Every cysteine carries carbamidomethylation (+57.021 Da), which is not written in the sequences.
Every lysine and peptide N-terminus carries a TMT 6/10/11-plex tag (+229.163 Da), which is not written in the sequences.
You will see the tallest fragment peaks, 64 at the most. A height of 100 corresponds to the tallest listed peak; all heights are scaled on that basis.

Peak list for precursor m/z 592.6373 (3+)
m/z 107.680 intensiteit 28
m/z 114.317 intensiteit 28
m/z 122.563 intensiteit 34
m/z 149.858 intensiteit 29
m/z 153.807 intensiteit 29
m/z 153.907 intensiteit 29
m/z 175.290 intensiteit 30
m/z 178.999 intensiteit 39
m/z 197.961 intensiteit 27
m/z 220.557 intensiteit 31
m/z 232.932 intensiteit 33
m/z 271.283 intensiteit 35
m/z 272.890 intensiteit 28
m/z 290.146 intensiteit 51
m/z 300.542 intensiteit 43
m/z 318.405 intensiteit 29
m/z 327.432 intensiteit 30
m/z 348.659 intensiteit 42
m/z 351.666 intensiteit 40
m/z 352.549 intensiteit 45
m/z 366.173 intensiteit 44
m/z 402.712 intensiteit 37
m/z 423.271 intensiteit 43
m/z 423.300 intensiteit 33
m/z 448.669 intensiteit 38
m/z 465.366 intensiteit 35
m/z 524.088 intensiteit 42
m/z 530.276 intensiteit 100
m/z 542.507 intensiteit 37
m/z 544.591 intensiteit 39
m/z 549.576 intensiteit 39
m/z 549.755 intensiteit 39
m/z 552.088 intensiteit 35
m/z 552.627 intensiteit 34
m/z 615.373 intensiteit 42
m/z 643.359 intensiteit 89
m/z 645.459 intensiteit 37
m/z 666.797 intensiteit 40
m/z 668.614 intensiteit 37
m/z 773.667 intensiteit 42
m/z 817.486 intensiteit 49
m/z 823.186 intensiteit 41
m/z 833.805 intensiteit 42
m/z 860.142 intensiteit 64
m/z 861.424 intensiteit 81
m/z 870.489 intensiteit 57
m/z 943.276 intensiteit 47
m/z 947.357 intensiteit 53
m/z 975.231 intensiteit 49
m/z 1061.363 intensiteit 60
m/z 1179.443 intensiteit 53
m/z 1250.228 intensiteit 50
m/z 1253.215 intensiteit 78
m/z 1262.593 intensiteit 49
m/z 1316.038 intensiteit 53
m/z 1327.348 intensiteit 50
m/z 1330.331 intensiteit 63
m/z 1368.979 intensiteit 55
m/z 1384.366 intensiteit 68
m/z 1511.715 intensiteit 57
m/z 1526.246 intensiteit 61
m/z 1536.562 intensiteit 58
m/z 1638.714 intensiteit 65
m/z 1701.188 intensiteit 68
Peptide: ADNIINEIASTDDR (confidence 90%)
Mass error: +0.0 ppm
Matched intensity: 10%
Bonds covered: 4 of 13
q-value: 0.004
Protein match: Uncharacterized protein (MGAL_10B079475, A0A8B6GZT6)
Location: 307-320
Labelled peaks: 290.146: y2; 530.276: b3; 643.359: b4; 870.489: b6

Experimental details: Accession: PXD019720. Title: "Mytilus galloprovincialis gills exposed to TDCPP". Source species: Mytilus galloprovincialis. Experimental condition: run type: fraction series; material: gills; mixed conditions: control, solvent control (acetone) and TDCPP 10 µg/L at 7 and 28 days; extract: high pH reversed-phase peptide fraction; fraction: fraction 1. Digested with trypsin. Instrument = LTQ Orbitrap Elite.